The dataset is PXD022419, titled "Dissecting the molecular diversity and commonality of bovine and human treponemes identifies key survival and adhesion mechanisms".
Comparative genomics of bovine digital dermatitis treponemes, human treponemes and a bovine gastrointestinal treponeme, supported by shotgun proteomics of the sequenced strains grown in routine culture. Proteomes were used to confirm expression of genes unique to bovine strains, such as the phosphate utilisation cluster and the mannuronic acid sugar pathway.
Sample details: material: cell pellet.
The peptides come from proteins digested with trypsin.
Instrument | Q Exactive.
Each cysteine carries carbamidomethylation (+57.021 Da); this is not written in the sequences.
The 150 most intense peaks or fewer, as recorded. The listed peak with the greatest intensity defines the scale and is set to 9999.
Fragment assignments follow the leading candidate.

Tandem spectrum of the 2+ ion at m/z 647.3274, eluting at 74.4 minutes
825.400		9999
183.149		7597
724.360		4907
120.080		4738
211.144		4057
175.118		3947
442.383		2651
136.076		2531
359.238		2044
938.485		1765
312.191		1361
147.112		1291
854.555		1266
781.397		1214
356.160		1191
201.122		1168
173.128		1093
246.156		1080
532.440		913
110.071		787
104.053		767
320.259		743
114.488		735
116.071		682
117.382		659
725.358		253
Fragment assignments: {"175.118": "y1 +R", "246.156": "y2 +A", "359.238": "y3 +I", "724.360": "y6 +SYD", "825.400": "y7 +T", "938.485": "y8 +L", "356.160": "b3 +(-17.03)-QFP", "183.149": "internal PL-CO", "211.144": "internal PL", "312.191": "internal PLT", "120.080": "imm(F)", "136.076": "imm(Y)", "725.358": "y6 isotope"}
Rank 1: (-17.03)-QFPLTSYDIAR
ID confidence: high
Elemental formula: C60H88N14O18; Theoretical neutral mass: 1292.6401 Da; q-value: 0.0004; Stretches of unproven order: Q1-P3, S6-D8